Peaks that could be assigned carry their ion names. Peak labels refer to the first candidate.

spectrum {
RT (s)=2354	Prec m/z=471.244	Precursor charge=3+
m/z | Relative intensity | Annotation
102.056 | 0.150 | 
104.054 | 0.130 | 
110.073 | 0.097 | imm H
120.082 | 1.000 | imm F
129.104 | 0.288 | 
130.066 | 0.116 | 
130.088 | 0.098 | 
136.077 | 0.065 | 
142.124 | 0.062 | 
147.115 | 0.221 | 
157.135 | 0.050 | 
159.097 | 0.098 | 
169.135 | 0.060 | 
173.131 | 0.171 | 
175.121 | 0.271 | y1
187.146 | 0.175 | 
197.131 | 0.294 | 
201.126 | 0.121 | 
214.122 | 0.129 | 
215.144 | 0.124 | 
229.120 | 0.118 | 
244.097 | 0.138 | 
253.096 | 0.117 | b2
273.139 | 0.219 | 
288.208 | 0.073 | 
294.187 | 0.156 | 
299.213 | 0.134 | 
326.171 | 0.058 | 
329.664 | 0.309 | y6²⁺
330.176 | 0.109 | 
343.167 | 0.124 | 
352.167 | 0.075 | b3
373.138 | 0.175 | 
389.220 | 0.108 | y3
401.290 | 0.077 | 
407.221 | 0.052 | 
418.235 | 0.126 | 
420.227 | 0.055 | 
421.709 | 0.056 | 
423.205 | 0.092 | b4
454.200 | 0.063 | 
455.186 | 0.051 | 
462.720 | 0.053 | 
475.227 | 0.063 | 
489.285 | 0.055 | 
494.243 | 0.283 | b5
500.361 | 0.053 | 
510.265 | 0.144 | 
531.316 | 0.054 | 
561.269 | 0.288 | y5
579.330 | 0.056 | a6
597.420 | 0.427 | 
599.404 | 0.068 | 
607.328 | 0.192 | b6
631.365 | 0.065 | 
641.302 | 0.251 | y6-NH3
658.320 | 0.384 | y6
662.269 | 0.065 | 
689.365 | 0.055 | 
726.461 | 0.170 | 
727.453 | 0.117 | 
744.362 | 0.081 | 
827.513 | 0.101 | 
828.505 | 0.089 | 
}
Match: DHVAALFPGDVDR [near certain]
Elemental formula: C62H94N18O20; Calculated mass: 1410.6892 Da; Organism: Homo sapiens; Neutral mass: 1410.710 Da; Termini: one end was not made by the enzyme; Order not shown by the fragments: D1-H2, G9-D10, V11-D12

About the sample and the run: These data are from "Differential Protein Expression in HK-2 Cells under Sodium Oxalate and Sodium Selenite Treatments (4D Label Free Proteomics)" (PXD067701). Organism: Homo sapiens. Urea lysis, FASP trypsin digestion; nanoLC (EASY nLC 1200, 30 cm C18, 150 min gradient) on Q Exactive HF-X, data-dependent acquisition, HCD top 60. Sample details: strain: HK-2; material: cells. Protease used: trypsin. Fragmented by HCD.